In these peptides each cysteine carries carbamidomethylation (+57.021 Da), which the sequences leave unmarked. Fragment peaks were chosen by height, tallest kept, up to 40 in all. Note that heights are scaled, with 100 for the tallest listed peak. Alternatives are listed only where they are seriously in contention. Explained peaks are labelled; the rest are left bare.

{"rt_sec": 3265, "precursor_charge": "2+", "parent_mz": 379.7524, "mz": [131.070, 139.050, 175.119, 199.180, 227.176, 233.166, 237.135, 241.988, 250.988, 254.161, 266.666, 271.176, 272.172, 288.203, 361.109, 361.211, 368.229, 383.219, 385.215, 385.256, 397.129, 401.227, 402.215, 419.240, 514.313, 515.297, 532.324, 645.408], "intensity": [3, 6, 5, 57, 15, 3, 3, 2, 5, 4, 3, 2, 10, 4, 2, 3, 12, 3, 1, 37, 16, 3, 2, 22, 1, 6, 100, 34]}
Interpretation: unknown
Observed mass: 757.490 Da

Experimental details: This sample is of Homo sapiens origin. Conditions of this sample: material: lens fiber cells; extract: urea-insoluble fraction; lens region: outer nucleus. Enzyme used for proteolysis: trypsin. Fragmentation was carried out by HCD, with Q Exactive as the instrument.